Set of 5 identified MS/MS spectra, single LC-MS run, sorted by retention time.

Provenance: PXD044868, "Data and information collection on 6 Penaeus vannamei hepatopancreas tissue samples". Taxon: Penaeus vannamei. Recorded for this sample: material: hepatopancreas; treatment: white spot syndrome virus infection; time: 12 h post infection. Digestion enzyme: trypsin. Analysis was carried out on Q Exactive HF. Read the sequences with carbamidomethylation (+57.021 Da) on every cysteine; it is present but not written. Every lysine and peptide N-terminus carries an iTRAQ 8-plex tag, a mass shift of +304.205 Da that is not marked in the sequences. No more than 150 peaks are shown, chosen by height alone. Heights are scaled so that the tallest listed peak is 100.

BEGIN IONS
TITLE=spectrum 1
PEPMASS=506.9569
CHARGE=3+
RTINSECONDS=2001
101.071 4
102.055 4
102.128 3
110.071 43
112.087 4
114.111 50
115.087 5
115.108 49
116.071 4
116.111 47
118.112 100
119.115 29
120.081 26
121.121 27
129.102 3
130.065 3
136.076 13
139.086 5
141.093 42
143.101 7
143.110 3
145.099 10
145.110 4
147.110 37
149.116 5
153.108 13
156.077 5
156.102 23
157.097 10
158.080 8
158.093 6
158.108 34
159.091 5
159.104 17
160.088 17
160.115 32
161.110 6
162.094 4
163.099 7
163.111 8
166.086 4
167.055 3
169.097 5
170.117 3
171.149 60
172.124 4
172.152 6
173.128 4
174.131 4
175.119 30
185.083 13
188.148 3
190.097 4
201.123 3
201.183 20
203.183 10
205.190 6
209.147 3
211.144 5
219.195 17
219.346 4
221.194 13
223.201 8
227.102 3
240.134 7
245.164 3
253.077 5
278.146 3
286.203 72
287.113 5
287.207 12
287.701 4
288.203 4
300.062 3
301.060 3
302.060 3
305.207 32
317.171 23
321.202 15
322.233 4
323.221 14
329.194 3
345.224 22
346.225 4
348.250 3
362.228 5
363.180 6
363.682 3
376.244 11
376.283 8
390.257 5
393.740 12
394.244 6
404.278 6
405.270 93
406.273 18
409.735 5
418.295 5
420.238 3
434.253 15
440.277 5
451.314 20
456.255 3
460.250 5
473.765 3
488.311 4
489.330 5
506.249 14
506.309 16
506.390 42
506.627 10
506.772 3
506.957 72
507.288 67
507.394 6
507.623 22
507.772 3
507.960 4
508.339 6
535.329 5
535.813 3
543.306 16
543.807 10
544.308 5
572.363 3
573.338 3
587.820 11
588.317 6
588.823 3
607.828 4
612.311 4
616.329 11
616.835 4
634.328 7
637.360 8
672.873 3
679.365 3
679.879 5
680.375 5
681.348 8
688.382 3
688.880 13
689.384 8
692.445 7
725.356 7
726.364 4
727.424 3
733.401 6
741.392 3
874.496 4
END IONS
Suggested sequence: EIRDQLDGLR (0.90)
Ions assigned: 175.119 y1 | 288.203 y2 | 345.224 y3 | 460.250 y4 | 573.338 y5 | 543.306 y9^2+ | 434.253 b1 | 409.735 b4^2+ | 473.765 b5^2+ | 587.820 b7^2+ | 616.329 b8^2+ | 672.873 b9^2+ | 158.093 y1-NH3 | 506.957 prec^3+ | 101.071 Imm-Q | 102.055 Imm-E | 112.087 Imm-R-NH3 | 114.111 reporter ion | 115.108 reporter ion | 116.111 reporter ion | 118.112 reporter ion | 119.115 reporter ion | 121.121 reporter ion | 346.225 y3 isotope | 507.288 prec^3+ isotope | 507.623 prec^3+ 2nd isotope | 507.960 prec^3+ 3rd isotope | 543.807 y9^2+ isotope | 544.308 y9^2+ 2nd isotope | 588.317 b7^2+ isotope | 588.823 b7^2+ 2nd isotope | 616.835 b8^2+ isotope

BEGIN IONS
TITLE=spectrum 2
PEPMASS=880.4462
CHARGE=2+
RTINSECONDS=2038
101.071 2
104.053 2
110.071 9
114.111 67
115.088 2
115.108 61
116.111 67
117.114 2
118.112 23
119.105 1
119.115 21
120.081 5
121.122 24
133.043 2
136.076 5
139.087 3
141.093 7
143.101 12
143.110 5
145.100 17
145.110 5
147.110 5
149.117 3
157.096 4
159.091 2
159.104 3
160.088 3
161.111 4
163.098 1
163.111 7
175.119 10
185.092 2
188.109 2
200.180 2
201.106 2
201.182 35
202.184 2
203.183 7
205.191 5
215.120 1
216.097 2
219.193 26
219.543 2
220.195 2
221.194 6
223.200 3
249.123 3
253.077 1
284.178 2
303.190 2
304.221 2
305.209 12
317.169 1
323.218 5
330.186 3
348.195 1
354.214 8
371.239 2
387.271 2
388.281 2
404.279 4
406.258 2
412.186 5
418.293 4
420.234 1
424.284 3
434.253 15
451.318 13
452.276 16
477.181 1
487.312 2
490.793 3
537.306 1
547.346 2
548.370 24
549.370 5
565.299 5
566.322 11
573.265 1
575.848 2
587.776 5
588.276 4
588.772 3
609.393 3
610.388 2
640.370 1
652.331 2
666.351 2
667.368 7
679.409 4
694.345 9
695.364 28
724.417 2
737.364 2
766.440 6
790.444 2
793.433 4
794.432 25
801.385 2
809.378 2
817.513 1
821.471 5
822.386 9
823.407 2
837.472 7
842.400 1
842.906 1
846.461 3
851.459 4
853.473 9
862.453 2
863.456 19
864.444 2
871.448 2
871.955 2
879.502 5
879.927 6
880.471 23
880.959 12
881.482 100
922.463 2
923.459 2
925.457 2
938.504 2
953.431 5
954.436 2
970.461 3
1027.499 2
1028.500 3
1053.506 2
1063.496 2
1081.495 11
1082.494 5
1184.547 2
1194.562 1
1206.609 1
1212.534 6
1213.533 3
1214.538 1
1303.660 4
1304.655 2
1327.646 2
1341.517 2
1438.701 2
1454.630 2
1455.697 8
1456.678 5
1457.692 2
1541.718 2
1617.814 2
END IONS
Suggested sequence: EMEQMQMPK (0.99)
Ions assigned: 451.318 y1 | 548.370 y2 | 679.409 y3 | 938.504 y5 | 434.253 b1 | 565.299 b2 | 694.345 b3 | 822.386 b4 | 953.431 b5 | 1081.495 b6 | 1212.534 b7 | 790.444 y4-NH3 | 1063.496 b6-H2O | 406.258 a1 | 537.306 a2 | 666.351 a3 | 1053.506 a6 | 871.448 prec-H2O^2+ | 101.071 Imm-Q | 104.053 Imm-M | 305.209 cleaved tag | 114.111 reporter ion | 115.108 reporter ion | 116.111 reporter ion | 117.114 reporter ion | 118.112 reporter ion | 119.105 reporter ion | 119.115 reporter ion | 121.122 reporter ion | 549.370 y2 isotope | 871.955 prec-H2O^2+ isotope | 954.436 b5 isotope | 1082.494 b6 isotope | 1213.533 b7 isotope | 1214.538 b7 2nd isotope

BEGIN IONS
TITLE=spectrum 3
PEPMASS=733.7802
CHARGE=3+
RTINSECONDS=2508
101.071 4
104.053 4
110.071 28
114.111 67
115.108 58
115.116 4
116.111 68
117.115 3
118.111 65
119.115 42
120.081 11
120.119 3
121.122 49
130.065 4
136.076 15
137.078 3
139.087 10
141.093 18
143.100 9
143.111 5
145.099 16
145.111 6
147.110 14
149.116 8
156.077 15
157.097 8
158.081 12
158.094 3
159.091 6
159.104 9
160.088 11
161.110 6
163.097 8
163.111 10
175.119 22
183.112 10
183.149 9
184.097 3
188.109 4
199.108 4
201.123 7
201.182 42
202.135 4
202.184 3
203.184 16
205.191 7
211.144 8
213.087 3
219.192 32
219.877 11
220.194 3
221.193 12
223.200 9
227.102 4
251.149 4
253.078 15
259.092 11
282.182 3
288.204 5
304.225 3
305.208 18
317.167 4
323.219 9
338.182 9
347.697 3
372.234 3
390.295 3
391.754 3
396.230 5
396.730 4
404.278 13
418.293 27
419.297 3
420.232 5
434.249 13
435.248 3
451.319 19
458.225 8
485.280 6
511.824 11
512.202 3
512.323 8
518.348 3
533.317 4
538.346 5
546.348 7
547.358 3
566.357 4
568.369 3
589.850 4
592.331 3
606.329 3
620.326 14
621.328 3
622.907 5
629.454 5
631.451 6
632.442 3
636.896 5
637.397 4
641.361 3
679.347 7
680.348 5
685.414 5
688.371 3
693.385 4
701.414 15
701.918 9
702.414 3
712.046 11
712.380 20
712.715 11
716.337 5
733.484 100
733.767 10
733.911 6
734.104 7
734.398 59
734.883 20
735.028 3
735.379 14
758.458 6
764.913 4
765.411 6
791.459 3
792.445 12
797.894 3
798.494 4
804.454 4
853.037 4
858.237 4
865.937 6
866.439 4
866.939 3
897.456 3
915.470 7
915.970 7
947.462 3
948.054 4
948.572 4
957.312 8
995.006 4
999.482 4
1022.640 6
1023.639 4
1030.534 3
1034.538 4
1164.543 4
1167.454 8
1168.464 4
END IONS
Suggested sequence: GKLDLHEIFSK (0.90)
Ions assigned: 451.319 y1 | 538.346 y2 | 685.414 y3 | 798.494 y4 | 1022.640 b4 | 511.824 b4^2+ | 568.369 b5^2+ | 636.896 b6^2+ | 701.414 b7^2+ | 110.071 Imm-H | 305.208 cleaved tag | 114.111 reporter ion | 115.108 reporter ion | 115.116 reporter ion | 116.111 reporter ion | 117.115 reporter ion | 118.111 reporter ion | 119.115 reporter ion | 120.119 reporter ion | 121.122 reporter ion | 512.323 b4^2+ isotope | 637.397 b6^2+ isotope | 701.918 b7^2+ isotope | 702.414 b7^2+ 2nd isotope | 1023.639 b4 isotope

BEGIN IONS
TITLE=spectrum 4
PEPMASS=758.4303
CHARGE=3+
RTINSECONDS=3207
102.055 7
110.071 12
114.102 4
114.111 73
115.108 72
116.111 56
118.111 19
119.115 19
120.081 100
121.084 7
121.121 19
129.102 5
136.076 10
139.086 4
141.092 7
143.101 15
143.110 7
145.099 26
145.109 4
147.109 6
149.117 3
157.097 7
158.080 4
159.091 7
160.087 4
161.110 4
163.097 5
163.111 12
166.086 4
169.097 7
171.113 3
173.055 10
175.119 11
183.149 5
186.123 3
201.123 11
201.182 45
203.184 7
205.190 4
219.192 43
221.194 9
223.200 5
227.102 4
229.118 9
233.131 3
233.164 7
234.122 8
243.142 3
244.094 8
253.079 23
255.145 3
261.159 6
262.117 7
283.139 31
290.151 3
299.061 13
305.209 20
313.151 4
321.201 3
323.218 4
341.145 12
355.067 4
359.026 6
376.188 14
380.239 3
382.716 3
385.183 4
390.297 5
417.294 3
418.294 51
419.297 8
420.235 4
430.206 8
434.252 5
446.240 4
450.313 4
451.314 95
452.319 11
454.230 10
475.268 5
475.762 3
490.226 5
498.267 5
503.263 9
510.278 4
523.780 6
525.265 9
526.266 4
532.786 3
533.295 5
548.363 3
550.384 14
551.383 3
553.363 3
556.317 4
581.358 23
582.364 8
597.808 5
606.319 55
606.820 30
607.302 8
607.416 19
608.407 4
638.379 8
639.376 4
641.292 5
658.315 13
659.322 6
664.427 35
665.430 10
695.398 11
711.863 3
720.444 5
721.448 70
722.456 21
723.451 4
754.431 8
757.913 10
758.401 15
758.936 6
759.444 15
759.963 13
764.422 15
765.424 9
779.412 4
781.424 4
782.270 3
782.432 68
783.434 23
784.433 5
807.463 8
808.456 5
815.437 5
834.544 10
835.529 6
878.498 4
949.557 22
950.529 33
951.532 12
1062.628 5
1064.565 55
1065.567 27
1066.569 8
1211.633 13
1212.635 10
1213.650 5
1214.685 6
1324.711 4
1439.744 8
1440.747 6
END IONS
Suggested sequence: LYGGSPANFLDLGGGVK (0.99)
Ions assigned: 451.314 y1 | 550.384 y2 | 664.427 y4 | 721.448 y5 | 949.557 y7 | 418.294 b1 | 581.358 b2 | 638.379 b3 | 695.398 b4 | 782.432 b5 | 950.529 b7 | 1064.565 b8 | 1211.633 b9 | 1324.711 b10 | 1439.744 b11 | 781.424 y13-NH3^2+ | 764.422 b5-H2O | 390.297 a1 | 553.363 a2 | 129.102 int(GV-CO) | 157.097 int(GV) | 169.097 int(PA) | 171.113 int(LG) | 201.123 int(LD-CO) | 229.118 int(LD) | 233.164 int(FL-CO) | 234.122 int(NF-CO) | 261.159 int(FL) | 262.117 int(NF) | 283.139 int(PAN) | 313.151 int(GSPA) | 376.188 int(FLD) | 430.206 int(PANF) | 446.240 int(ANFL) | 490.226 int(NFLD) | 658.315 int(PANFLD) | 136.076 Imm-Y | 305.209 cleaved tag | 114.102 reporter ion | 114.111 reporter ion | 115.108 reporter ion | 116.111 reporter ion | 118.111 reporter ion | 119.115 reporter ion | 121.121 reporter ion | 419.297 b1 isotope | 452.319 y1 isotope | 551.383 y2 isotope | 582.364 b2 isotope | 659.322 int(PANFLD) isotope | 665.430 y4 isotope | 722.456 y5 isotope | 765.424 b5-H2O isotope | 783.434 b5 isotope | 784.433 b5 2nd isotope | 951.532 b7 isotope | 1065.567 b8 isotope | 1066.569 b8 2nd isotope | 1212.635 b9 isotope | 1440.747 b11 isotope

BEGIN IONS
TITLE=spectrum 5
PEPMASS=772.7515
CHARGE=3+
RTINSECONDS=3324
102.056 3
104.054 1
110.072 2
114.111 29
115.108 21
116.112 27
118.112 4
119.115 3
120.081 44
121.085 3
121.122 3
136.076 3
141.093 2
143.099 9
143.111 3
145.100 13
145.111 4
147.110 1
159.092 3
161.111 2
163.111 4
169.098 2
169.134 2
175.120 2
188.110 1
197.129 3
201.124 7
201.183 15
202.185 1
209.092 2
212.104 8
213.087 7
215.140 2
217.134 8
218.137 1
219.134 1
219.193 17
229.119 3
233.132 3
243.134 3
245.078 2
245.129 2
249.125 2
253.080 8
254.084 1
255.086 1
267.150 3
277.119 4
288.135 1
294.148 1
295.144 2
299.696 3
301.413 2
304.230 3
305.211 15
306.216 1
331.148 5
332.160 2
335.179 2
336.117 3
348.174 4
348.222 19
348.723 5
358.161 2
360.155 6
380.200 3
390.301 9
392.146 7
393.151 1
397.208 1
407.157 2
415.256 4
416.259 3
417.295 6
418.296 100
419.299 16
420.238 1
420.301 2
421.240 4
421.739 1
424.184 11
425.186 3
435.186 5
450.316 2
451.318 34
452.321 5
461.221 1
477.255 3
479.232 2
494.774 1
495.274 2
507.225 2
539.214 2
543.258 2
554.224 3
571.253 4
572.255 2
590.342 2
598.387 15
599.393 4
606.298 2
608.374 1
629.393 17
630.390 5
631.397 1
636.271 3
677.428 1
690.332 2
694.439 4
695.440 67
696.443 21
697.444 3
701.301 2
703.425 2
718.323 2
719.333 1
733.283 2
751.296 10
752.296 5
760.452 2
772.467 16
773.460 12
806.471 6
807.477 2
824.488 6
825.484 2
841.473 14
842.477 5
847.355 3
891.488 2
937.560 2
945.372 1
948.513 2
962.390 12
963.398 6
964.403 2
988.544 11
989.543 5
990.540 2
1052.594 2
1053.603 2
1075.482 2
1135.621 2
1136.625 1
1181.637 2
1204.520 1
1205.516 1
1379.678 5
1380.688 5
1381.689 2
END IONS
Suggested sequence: IPNPDFFEDLEPFK (0.99)
Ions assigned: 451.318 y1 | 598.387 y2 | 299.696 y2^2+ | 695.440 y3 | 348.222 y3^2+ | 824.488 y4 | 937.560 y5 | 1052.594 y6 | 1181.637 y7 | 418.296 b1 | 629.393 b3 | 841.473 b5 | 988.544 b6 | 1135.621 b7 | 1379.678 b9 | 677.428 y3-H2O | 806.471 y4-H2O | 390.301 a1 | 201.124 int(DL-CO) | 212.104 int(PN) | 213.087 int(PD) | 215.140 int(LE-CO) | 217.134 int(PF-CO) | 229.119 int(DL) | 243.134 int(LE) | 245.078 int(ED) | 245.129 int(PF) | 249.125 int(FE-CO) | 267.150 int(FF-CO) | 277.119 int(FE) | 295.144 int(FF) | 358.161 int(EDL) | 360.155 int(PDF) | 392.146 int(FED) | 424.184 int(FFE) | 507.225 int(PDFF) | 539.214 int(DFFE) | 571.253 int(PNPDF) | 636.271 int(PDFFE) | 718.323 int(PNPDFF) | 751.296 int(PDFFED) | 102.056 Imm-E | 305.211 cleaved tag | 114.111 reporter ion | 115.108 reporter ion | 116.112 reporter ion | 118.112 reporter ion | 119.115 reporter ion | 121.122 reporter ion | 218.137 int(PF-CO) isotope | 306.216 cleaved tag isotope | 348.723 y3^2+ isotope | 393.151 int(FED) isotope | 419.299 b1 isotope | 420.301 b1 2nd isotope | 425.186 int(FFE) isotope | 452.321 y1 isotope | 572.255 int(PNPDF) isotope | 599.393 y2 isotope | 696.443 y3 isotope | 697.444 y3 2nd isotope | 719.333 int(PNPDFF) isotope | 752.296 int(PDFFED) isotope | 807.477 y4-H2O isotope | 825.484 y4 isotope | 842.477 b5 isotope | 989.543 b6 isotope | 990.540 b6 2nd isotope | 1053.603 y6 isotope | 1136.625 b7 isotope | 1380.688 b9 isotope | 1381.689 b9 2nd isotope